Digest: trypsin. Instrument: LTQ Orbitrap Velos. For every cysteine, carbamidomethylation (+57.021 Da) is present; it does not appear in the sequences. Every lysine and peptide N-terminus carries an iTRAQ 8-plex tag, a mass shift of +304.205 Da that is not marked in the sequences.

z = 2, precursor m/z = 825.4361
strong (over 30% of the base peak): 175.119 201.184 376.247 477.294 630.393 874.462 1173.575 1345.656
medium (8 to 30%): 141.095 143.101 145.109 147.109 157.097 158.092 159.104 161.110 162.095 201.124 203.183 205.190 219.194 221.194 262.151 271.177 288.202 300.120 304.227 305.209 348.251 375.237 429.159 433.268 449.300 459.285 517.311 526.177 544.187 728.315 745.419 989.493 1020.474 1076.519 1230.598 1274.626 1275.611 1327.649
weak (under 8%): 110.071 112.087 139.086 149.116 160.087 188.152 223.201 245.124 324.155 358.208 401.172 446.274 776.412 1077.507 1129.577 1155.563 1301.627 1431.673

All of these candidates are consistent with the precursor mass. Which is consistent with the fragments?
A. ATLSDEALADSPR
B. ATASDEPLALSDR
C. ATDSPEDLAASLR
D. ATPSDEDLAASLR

D
Match counts for b and y ions: 5 for A, 5 for B, 14 for C and 16 for D.

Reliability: 99%
Peaks accounted for: b1+ 376.247, y6+ 630.393, y1+ 175.119, y11+ 1173.575, y8+ 874.462, b2+ 477.294, int. PSDED 544.187, y12+ 1274.626, b7+ 1020.474, y7+ 745.419, b2-H2O+ 459.285, y10+ 1076.519, y1-NH3+ 158.092, y5+ 517.311, a1+ 348.251, a2+ 449.300, y2-NH3+ 271.177, y2+ 288.202, int. PSDE 429.159, y3+ 375.237, y9+ 989.493, int. PSD 300.120, int. SL 201.124, y11-H2O+ 1155.563, immonium R-NH3 112.087, b5+ 776.412, y3-NH3+ 358.208, y4+ 446.274